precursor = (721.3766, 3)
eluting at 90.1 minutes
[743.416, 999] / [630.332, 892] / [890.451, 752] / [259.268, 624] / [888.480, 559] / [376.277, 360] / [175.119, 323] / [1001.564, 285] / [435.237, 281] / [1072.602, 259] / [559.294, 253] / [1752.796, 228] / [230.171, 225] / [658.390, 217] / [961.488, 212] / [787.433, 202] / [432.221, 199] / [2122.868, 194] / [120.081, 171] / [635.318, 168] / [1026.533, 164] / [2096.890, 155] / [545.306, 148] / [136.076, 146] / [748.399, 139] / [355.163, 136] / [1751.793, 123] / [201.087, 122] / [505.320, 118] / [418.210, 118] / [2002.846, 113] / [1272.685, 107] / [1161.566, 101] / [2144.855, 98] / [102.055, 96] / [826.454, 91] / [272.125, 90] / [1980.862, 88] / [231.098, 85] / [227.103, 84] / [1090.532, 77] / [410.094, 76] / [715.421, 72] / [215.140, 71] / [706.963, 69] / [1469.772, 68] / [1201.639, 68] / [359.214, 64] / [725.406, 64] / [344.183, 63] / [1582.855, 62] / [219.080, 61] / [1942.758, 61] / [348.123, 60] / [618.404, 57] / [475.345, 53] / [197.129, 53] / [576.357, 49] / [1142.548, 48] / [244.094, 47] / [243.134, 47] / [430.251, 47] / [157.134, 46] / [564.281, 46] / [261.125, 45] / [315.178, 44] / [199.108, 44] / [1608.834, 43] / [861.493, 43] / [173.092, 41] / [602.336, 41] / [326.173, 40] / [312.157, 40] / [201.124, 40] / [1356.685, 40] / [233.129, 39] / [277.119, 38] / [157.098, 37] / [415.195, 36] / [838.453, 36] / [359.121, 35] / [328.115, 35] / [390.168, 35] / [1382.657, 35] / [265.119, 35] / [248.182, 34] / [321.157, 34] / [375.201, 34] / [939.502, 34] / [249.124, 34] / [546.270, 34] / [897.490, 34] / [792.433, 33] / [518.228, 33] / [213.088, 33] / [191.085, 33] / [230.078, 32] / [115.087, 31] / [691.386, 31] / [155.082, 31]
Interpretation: [+229.1629]-EAEAIM[+15.9949]AEAITEIIGAER - high, 99%
Modified residues: a TMT 6/10/11-plex tag on the N-terminus and oxidation on M6
Chemical formula: C89[13C]4H157N22[15N]O33S
Explained intensity: 60%
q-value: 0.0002
Source protein: Amidohydrolase AmhX (amhX, P54983)
Residues: 289-306
Measured neutral mass: 2161.108 Da
Order taken from the database: A16-E17
Ions assigned: 743.416: b5+; 630.332: b4+; 890.451: b6+; 888.480: y8+; 175.119: y1+; 1001.564: y9+; 1072.602: y10+; 559.294: b3+; 230.171: whole tag; 658.390: y6+; 961.488: b7+; 787.433: y7+; 432.221: y4+; 1026.533: b8-CH4SO+; 545.306: y5+; 201.087: internal-AE; 1272.685: y12+; 1161.566: b9+; 102.055: E immonium; 826.454: b6-CH4SO+; 272.125: internal-AEA; 231.098: internal-TE; 1090.532: b8+; 715.421: a5+; 215.140: internal-IT; 1201.639: y11+; 359.214: b1+; 725.406: b5-H2O+; 344.183: internal-ITE; 219.080: internal-M[+15.9949]A; 348.123: internal-M[+15.9949]AE; 197.129: internal-IT-H2O; 243.134: internal-EI; 430.251: b2+; 261.125: internal-IM[+15.9949]; 173.092: internal-AE-CO; 602.336: a4+; 326.173: internal-ITE-H2O; 415.195: y4-NH3+; 375.201: y3+; 897.490: b7-CH4SO+; 213.088: internal-TE-H2O; 191.085: internal-M[+15.9949]A-CO

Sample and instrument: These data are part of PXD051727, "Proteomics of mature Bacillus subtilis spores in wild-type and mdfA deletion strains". Sample source (organism): Bacillus subtilis PY79. Recorded for this sample: strain: PY79; material: mature spores; extract: high pH reversed-phase peptide fraction; fraction: 1. Protease: trypsin. Instrument of acquisition: Orbitrap Fusion.